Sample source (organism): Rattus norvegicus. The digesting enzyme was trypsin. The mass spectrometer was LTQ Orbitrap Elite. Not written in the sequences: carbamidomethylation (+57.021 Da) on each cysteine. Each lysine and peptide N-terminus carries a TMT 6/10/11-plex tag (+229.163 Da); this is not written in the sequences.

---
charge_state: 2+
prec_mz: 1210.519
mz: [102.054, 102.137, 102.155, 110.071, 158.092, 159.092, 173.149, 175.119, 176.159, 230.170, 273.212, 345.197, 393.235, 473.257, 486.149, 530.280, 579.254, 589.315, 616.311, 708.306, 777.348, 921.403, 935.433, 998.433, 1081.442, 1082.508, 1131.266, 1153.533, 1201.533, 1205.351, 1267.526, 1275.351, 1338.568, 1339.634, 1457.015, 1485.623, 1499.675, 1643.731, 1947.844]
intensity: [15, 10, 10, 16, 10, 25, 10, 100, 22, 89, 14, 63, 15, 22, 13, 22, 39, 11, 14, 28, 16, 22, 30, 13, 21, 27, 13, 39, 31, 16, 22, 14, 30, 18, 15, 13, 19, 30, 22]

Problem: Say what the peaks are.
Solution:
ion	m/z
y1 +R	175.119
y5	579.254
y6 +E	708.306
y9 +GAV	935.433
y10 +F	1082.508
y11 +A	1153.533
y12 +W	1339.634
y13 +C	1499.675
y15 +GS	1643.731
b1 +D	345.197
b2 +Q	473.257
b3 +G	530.280
b5 +SC	777.348
b7 +GS	921.403
b8 +C	1081.442
b9 +W	1267.526
b10 +A	1338.568
b11 +F	1485.623
y1-NH3	158.092
parent-H2O++	1201.533
W immonium	159.092

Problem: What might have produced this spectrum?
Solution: DQGSCGSCWAFGAVEAMSDR
Posterior probability: 99%
Runners-up: none found

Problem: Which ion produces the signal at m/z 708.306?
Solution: The ion y6 accounts for m/z 708.306: the last 6 residues (EAMSDR), charge 1+.

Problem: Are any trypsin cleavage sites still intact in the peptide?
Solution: Missed cleavages: none.